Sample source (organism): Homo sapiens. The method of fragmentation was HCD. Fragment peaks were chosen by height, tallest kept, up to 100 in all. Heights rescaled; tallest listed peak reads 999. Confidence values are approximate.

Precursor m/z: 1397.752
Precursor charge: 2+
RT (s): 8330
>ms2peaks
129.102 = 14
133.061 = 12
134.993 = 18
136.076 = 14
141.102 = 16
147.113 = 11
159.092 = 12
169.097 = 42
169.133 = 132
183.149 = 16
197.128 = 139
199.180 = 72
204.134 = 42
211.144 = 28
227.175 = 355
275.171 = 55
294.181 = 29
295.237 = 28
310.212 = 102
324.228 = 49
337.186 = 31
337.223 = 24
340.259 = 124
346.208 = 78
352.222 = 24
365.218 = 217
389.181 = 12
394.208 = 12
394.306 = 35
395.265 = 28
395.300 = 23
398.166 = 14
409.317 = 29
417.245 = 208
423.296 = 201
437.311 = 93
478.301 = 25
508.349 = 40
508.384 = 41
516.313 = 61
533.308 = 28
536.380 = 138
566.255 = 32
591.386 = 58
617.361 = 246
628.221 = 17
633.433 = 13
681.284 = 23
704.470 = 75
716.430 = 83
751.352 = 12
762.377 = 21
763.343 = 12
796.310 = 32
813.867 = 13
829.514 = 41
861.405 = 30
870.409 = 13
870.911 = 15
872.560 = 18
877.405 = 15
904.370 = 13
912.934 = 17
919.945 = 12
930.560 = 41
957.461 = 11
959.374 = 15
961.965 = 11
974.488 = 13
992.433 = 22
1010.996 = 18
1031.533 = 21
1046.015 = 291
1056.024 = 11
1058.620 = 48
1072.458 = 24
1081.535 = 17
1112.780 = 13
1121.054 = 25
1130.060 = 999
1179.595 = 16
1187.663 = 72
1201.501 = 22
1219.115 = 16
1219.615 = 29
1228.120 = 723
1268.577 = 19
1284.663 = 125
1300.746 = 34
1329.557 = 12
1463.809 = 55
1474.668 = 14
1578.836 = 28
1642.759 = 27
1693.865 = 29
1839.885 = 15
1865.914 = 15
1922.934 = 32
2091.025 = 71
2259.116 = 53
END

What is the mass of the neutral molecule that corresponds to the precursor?
Evaluating 2 × (m/z − 1.00728) gives 2793.489 Da.

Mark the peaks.
| m/z | ion |
|---|---|
| 147.11 | y1 +K |
| 204.13 | y2 +G |
| 275.17 | y3 +A |
| 346.21 | y4 +A |
| 417.25 | y5 +A |
| 516.31 | y6 +V |
| 617.36 | y7 +T |
| 716.43 | y8 +V |
| 829.51 | y9 +L |
| 930.56 | y10 +T |
| 1058.62 | y11 +Q |
| 1187.66 | y12 +E |
| 1300.75 | y13 +I |
| 1463.81 | y14 +Y |
| 1578.84 | y15 +D |
| 1693.87 | y16 +D |
| 1865.91 | y18 +GD |
| 1922.93 | y19 +G |
| 961.97 | y19²⁺ |
| 2091.03 | y21 +PA |
| 1046.02 | y21²⁺ |
| 1081.54 | y22²⁺ +A |
| 2259.12 | y23 +P |
| 1130.06 | y23²⁺ |
| 1179.60 | y24²⁺ +V |
| 1228.12 | y25²⁺ +P |
| 1284.66 | y26²⁺ +I |
| 227.18 | b2 +IL |
| 340.26 | b3 +I |
| 437.31 | b4 +P |
| 536.38 | b5 +V |
| 633.43 | b6 +P |
| 704.47 | b7 +A |
| 872.56 | b9 +PA |
| 129.10 | y1-H2O |
| 1121.05 | y23-H2O²⁺ |
| 1219.12 | y25-H2O²⁺ |
| 1219.62 | y25-NH3²⁺ |
| 199.18 | a2 |
| 409.32 | a4 |
| 508.38 | a5 |
| 141.10 | internal PA-CO |
| 169.10 | internal PA |
| 169.13 | internal PV-CO |
| 183.15 | internal IP-CO |
| 197.13 | internal PV |
| 211.14 | internal IP |
| 294.18 | internal PVP |
| 310.21 | internal IPV |
| 324.23 | internal LIP |
| 337.19 | internal PAPA |
| 365.22 | internal PVPA |
| 394.21 | internal PAPAG |
| 398.17 | internal PAGGD |
| 423.30 | internal LIPV |
| 533.31 | internal PVPAPA |
| 136.08 | imm Y |

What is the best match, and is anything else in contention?
- ILIPVPAPAGGDDDYIEQTLVTVAAAGK (secure)

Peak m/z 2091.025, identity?
m/z 2091.025 represents y21, namely the last 21 residues (PAGGDDDYIEQTLVTVAAAGK), charge 1+.